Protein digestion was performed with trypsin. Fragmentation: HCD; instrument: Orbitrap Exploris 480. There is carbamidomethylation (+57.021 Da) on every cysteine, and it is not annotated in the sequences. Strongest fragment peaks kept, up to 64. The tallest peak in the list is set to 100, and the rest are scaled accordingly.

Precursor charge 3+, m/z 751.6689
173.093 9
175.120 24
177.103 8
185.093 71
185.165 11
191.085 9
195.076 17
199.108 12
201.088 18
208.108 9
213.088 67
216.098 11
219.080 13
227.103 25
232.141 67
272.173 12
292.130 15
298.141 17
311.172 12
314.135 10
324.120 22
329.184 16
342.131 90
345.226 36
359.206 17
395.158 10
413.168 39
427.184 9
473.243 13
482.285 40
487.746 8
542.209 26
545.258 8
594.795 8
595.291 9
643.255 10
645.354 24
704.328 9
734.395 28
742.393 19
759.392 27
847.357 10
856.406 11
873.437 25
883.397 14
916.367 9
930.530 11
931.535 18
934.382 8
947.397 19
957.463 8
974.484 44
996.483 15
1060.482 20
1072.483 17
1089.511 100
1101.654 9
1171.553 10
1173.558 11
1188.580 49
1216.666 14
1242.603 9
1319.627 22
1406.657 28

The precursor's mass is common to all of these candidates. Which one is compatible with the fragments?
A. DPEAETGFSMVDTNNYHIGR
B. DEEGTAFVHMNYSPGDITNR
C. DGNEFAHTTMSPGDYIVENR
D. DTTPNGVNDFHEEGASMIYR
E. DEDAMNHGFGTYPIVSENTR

DPEAETGFSMVDTNNYHIGR, option A.

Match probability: 0.99
Interpreted peaks: 173.093: int(EA-CO) | 175.120: y1 | 185.093: a2 | 191.085: int(SM-CO) | 195.076: b2-H2O | 199.108: int(PE-CO) | 201.088: int(EA) | 213.088: b2 | 216.098: int(TN) | 219.080: int(SM) | 227.103: int(PE) | 232.141: y2 | 292.130: int(GFS) | 298.141: int(PEA) | 314.135: a3 | 324.120: b3-H2O | 342.131: b3 | 345.226: y3 | 395.158: b4-H2O | 413.168: b4 | 427.184: int(PEAE) | 482.285: y4 | 487.746: y8++ | 542.209: b5 | 545.258: y9++ | 594.795: y10++ | 595.291: y10++ iso1 | 643.255: b6 | 645.354: y5 | 759.392: y6 | 847.357: b8 | 856.406: y15++ | 873.437: y7 | 916.367: b9-H2O | 934.382: b9 | 957.463: y8-NH3 | 974.484: y8 | 1060.482: y19-H2O++ | 1072.483: y9-NH3 | 1089.511: y9 | 1171.553: y10-NH3 | 1188.580: y10 | 1319.627: y11 | 1406.657: y12